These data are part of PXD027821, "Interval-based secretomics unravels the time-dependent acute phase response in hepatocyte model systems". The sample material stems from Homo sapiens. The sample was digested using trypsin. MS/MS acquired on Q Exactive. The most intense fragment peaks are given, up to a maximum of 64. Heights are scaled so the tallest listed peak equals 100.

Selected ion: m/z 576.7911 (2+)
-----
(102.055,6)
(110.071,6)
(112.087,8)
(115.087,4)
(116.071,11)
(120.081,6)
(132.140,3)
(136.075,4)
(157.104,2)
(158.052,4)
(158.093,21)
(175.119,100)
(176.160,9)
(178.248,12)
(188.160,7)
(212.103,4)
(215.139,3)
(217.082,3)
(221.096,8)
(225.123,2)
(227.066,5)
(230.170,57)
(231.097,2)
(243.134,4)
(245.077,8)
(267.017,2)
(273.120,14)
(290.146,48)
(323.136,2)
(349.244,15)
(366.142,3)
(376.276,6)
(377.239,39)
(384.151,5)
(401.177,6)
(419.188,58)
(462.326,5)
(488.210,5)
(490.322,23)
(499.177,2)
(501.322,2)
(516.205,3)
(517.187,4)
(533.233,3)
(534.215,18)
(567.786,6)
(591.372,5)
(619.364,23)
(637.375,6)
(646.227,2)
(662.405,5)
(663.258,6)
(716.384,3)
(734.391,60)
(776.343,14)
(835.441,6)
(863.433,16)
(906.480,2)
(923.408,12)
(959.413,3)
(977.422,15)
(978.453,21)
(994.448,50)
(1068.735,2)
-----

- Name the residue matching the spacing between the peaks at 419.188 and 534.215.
  A residue mass of 115.027, that of asparagine (N) with deamidation, matches the observed gap of 115.027.

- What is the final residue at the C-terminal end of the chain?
  The residue is arginine (R).

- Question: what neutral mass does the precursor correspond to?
  1151.568 Da, calculated as (m/z − 1.00728) × 2.

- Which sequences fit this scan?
  * [TMT6plex]-FLEN[Deamidated]EDR | 0.99

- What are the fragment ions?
  102.055: imm E
112.087: imm R-NH3
120.081: imm F
158.093: y_1-NH3
175.119: y_1
215.139: int. LE-CO
217.082: int. EN[Deamidated]-CO
225.123: int. LE-H2O
227.066: int. EN[Deamidated]-H2O
230.170: cleaved tag
243.134: int. LE
245.077: int. EN[Deamidated]
273.120: y_2-NH3
290.146: y_2
349.244: a_1
377.239: b_1
401.177: y_3-H2O
419.188: y_3
462.326: a_2
490.322: b_2
516.205: y_4-H2O
517.187: y_4-NH3
534.215: y_4
567.786: precursor-H2O^2+
591.372: a_3
619.364: b_3
646.227: y_5-NH3
663.258: y_5
716.384: b_4-H2O
734.391: b_4
776.343: y_6
835.441: a_5
863.433: b_5
978.453: b_6

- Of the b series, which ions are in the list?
  b1, b2, b3, b4, b5 and b6.

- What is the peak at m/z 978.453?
  The ion observed at m/z 978.453 is b_6. It represents the first 6 residues (FLENED), charge 1+.

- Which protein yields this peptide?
  Alpha-1-antitrypsin (SERPINA1, P01009), residues 299 to 305.